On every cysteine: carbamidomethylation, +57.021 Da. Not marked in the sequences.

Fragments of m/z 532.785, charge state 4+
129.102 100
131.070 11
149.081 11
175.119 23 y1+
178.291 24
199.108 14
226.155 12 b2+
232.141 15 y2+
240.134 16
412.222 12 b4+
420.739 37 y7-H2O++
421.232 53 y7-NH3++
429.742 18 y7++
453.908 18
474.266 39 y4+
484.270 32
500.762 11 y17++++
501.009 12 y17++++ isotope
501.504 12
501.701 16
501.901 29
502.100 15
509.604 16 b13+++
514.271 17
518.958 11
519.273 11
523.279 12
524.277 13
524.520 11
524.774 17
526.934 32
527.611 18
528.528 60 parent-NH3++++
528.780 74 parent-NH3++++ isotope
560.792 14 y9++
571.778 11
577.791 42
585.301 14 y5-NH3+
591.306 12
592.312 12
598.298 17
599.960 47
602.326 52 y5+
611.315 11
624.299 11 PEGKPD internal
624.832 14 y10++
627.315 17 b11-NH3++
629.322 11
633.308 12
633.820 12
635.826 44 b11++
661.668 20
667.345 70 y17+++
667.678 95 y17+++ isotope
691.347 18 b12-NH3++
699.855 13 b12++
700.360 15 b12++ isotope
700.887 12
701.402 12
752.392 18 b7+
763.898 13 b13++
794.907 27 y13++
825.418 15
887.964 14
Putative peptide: KPEGKPDQKFDQKQELGR (confidence 0.99)
Neutral mass: 2127.111 Da; Residues the ladder does not order: E3-G4, P6-D7, F10-D11, E15-L16

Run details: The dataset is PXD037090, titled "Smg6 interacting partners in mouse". The specimen is from Mus musculus. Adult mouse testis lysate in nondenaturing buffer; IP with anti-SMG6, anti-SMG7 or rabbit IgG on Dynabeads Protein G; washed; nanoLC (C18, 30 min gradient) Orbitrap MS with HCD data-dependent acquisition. Sample conditions: material: chromatoid body from testis; genotype: Smg6 germ-cell conditional knockout (Ngn3-Cre); extract: DDX4 immunoprecipitation (chromatoid body isolation). The peptides result from digestion with trypsin. Instrument: LTQ Orbitrap Elite, HCD.